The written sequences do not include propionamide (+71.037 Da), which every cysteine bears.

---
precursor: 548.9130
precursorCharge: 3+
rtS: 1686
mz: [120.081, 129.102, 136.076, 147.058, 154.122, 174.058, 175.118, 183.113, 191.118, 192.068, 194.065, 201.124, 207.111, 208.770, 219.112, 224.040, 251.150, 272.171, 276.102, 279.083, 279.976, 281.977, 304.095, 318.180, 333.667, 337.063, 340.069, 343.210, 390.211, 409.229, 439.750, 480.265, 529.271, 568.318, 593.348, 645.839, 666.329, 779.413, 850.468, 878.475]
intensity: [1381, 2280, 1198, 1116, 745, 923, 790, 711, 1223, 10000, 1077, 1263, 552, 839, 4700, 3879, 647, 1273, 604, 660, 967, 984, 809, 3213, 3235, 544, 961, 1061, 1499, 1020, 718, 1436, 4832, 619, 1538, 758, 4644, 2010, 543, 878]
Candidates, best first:
#1 CEMEGCGTVLAHPR (probable, 90%)
Modified residues: only the fixed ones; Monoisotopic mass: 1643.7218 Da; Precursor error: -2.8 ppm; Precursor neutral mass: 1643.717 Da; Order taken from the database: C1-E2, M3-V9
Peak identities: 175.12 y_1, 272.17 y_2, 409.23 y_3, 480.27 y_4, 593.35 y_5, 304.10 b_2, 147.06 a_1, 276.10 a_2
Apparently also in the isolation window: FAVLHGEAPR, charge 2, m/z 548.80; its peaks: 219.11 b_2, 318.18 b_3, 343.21 y_3, 529.27 y_5, 568.32 b_5, 666.33 y_6, 779.41 y_7

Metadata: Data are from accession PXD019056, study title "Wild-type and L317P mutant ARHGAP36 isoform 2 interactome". The analysed material came from Mus musculus. Conditions of this sample: strain: NIH-3T3; material: fibroblast cells; treatment: retroviral transduction of ARHGAP36-LAP; time: 24 hours after transduction; medium: DMEM with 10% calf serum; extract: LAP tandem affinity purification (anti-GFP and S-protein beads), on-bead digest. The protease used was trypsin.